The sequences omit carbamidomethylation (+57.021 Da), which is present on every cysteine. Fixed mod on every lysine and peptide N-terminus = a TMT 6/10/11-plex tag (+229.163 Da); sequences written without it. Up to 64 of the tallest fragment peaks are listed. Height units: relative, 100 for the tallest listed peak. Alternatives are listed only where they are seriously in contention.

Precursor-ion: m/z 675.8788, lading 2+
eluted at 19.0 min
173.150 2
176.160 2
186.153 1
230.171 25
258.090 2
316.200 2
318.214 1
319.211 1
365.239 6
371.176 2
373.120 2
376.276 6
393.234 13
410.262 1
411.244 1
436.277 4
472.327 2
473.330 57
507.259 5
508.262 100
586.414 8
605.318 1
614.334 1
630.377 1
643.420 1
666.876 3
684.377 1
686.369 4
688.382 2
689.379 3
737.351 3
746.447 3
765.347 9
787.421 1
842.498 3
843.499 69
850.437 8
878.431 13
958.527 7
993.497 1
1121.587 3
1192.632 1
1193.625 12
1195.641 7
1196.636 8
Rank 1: YDPCLPK
Probability correct: 0.99
Calculated monoisotopic mass: 1349.7419 Da
Precursor error: +0.8 ppm
Explained intensity: 82%
Backbone bonds with an ion: 6 of 6
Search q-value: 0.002
Protein's organism: Chlamydomonas reinhardtii
Precursor neutral mass: 1349.743 Da
Residues the ladder does not order: none
Peaks accounted for: 230.171 [cleaved tag], 258.090 [internal-PC], 365.239 [a1], 371.176 [internal-PCL], 373.120 [internal-DPC], 376.276 [y1], 393.234 [b1], 473.330 [y2], 508.262 [b2], 586.414 [y3], 605.318 [b3], 666.876 [precursor-H2O++], 737.351 [a4], 746.447 [y4], 765.347 [b4], 843.499 [y5], 850.437 [a5], 878.431 [b5], 958.527 [y6]

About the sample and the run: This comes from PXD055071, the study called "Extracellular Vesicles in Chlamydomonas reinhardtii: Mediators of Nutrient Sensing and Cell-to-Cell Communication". The material is from Chlamydomonas reinhardtii. Conditions of this sample: material: extracellular vesicles from culture medium. The proteins underwent trypsin digestion. Run on Orbitrap Fusion, fragmented with HCD.